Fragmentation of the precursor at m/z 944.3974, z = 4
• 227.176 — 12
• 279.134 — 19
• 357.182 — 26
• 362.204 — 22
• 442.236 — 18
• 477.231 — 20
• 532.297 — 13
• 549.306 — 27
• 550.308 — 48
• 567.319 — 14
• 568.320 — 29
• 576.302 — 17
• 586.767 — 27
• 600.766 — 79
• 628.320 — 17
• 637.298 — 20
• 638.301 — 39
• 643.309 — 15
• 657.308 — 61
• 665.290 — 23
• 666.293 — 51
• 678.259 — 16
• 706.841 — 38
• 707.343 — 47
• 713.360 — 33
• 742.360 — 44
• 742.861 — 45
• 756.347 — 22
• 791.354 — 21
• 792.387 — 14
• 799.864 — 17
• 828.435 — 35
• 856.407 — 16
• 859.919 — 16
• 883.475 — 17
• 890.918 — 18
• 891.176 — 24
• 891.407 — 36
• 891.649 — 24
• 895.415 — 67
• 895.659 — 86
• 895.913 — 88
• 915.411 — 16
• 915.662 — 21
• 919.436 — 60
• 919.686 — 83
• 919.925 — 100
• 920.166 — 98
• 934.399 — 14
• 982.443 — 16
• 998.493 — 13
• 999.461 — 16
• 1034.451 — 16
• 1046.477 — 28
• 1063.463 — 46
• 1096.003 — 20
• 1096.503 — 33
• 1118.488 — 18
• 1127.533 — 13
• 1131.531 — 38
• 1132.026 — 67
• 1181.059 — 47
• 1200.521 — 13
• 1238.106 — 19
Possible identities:
1. ILDELDKDDSTHESLS[Phospho]QES[Phospho]ESEEDGIHVDSQK: 0.45
2. ILDELDKDDSTHESLS[Phospho]QESES[Phospho]EEDGIHVDSQK: 0.30
3. ILDELDKDDSTHESLSQES[Phospho]ES[Phospho]EEDGIHVDSQK: 0.15
Protein: RNA polymerase II-associated protein 3 (RPAP3, Q9H6T3); Neutral mass: 3773.560 Da
Ions assigned (best match):
• 227.176 — 12 b2
• 279.134 — 19 ?
• 357.182 — 26 y6++
• 362.204 — 22 y3
• 442.236 — 18 y8++
• 477.231 — 20 y4
• 532.297 — 13 ?
• 549.306 — 27 ?
• 550.308 — 48 ?
• 567.319 — 14 ?
• 568.320 — 29 ?
• 576.302 — 17 y5
• 586.767 — 27 ?
• 600.766 — 79 ?
• 628.320 — 17 ?
• 637.298 — 20 ?
• 638.301 — 39 ?
• 643.309 — 15 ?
• 657.308 — 61 ?
• 665.290 — 23 ?
• 666.293 — 51 ?
• 678.259 — 16 ?
• 706.841 — 38 ?
• 707.343 — 47 ?
• 713.360 — 33 y6
• 742.360 — 44 ?
• 742.861 — 45 ?
• 756.347 — 22 b13++
• 791.354 — 21 b14-NH3++
• 792.387 — 14 ?
• 799.864 — 17 b14++
• 828.435 — 35 ?
• 856.407 — 16 b15++
• 859.919 — 16 ?
• 883.475 — 17 ?
• 890.918 — 18 b16-H3PO4++
• 891.176 — 24 ?
• 891.407 — 36 ?
• 891.649 — 24 ?
• 895.415 — 67 ?
• 895.659 — 86 ?
• 895.913 — 88 ?
• 915.411 — 16 ?
• 915.662 — 21 ?
• 919.436 — 60 ?
• 919.686 — 83 ?
• 919.925 — 100 ?
• 920.166 — 98 ?
• 934.399 — 14 ?
• 982.443 — 16 ?
• 998.493 — 13 y9
• 999.461 — 16 ?
• 1034.451 — 16 ?
• 1046.477 — 28 ?
• 1063.463 — 46 ?
• 1096.003 — 20 ?
• 1096.503 — 33 ?
• 1118.488 — 18 ?
• 1127.533 — 13 y10
• 1131.531 — 38 ?
• 1132.026 — 67 ?
• 1181.059 — 47 ?
• 1200.521 — 13 ?
• 1238.106 — 19 ?

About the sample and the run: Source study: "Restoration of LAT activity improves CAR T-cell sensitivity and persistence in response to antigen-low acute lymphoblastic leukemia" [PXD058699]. Organism: Homo sapiens. Sample conditions: strain: Jurkat (CD22BBz CAR clone) co-incubated with NALM6; material: cells; time: 15 min co-incubation; extract: phosphopeptides (TiO2 and Fe-NTA enrichment); fraction: high pH fraction 11. Enzyme used for proteolysis: trypsin. Acquisition: HCD on Q Exactive HF-X.